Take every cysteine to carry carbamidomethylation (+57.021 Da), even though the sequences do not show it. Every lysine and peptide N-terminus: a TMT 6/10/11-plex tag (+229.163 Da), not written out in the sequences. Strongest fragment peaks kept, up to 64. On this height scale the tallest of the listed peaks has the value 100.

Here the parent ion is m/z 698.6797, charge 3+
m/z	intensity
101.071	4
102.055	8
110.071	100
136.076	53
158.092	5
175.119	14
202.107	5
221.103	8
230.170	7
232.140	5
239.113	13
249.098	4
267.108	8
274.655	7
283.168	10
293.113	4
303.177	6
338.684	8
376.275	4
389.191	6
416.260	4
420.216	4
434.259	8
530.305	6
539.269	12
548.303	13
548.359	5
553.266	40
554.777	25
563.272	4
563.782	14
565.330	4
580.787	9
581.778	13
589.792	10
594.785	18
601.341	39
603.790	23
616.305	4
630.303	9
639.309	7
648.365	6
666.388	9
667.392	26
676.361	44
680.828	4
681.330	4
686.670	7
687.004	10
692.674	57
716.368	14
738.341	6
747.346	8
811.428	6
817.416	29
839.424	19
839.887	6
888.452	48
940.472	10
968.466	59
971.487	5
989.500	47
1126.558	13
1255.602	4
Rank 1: GFNQYEHTATDANLAGR (99%)
Molecular formula: C87[13C]4H137N26[15N]O30; Calculated mass: 2093.0129 Da; Precursor mass error: +2.1 ppm; Residues whose order the peaks leave open: G1-F2
Matched peaks: 110.07 Imm-H, 968.47 b6, 692.67 parent-H2O 3+, 136.08 Imm-Y, 888.45 y9, 989.50 y10, 676.36 b4, 553.27 b7 2+, 601.34 y6, 817.42 y8, 554.78 y11-H2O 2+, 603.79 b8 2+, 839.42 b5, 594.79 b8-H2O 2+, 563.78 y11 2+, 175.12 y1, 716.37 y7, 1126.56 y11, 239.11 internal HT, 548.30 b3, 940.47 a6, 630.30 b9-H2O 2+, 747.35 b11 2+, 221.10 internal HT-H2O, 434.26 b2, 102.06 Imm-E, 267.11 internal EH, 639.31 b9 2+, 230.17 whole tag, 839.89 b13 2+, 530.31 y5, 738.34 b11-H2O 2+, 303.18 y3, 648.37 a4, 811.43 a5, 971.49 y10-H2O, 158.09 y1-NH3, 232.14 y2, 1255.60 y12, 681.33 b10-H2O 2+ isotope, 249.10 internal EH-H2O, 680.83 b10-H2O 2+, 293.11 internal YE, 416.26 y4, 101.07 Imm-Q

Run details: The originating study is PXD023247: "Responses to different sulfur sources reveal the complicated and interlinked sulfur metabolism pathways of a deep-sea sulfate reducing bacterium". The material is from Oceanidesulfovibrio marinus. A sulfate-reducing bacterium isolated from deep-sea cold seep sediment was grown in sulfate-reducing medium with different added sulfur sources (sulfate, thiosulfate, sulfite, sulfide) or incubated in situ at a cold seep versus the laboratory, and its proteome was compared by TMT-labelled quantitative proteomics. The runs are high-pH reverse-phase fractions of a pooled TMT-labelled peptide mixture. Recorded for this sample: run type: fraction series; strain: CS1; material: cells. The proteins underwent trypsin digestion. Fragmentation by HCD; spectra measured on Q Exactive Plus.